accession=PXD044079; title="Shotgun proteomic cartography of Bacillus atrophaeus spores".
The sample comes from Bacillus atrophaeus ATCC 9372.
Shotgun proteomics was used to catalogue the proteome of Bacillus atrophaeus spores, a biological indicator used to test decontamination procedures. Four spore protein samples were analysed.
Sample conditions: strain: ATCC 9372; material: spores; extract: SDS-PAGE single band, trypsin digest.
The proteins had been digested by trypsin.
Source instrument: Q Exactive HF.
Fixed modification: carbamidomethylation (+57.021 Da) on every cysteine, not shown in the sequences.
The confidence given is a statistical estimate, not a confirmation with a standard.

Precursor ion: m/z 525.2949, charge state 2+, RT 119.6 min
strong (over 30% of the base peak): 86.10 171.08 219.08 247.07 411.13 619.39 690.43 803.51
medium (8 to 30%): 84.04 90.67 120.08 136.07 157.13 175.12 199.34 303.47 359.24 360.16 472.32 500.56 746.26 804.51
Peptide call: DMLAFLLAR
Estimated confidence: firm
Alternative assignments: none in contention
PTMs: none
Calculated mass: 1048.5739 Da
Precursor error: +1.2 ppm
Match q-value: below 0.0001
Protein's organism: Bacillus atrophaeus
Ions assigned: immonium L/I = 86.10 | immonium F = 120.08 | y1 = 175.12 | a2 = 219.08 | b2 = 247.07 | y3 = 359.24 | b3 = 360.16 | y4 = 472.32 | y5 = 619.39 | y6 = 690.43 | y7 = 803.51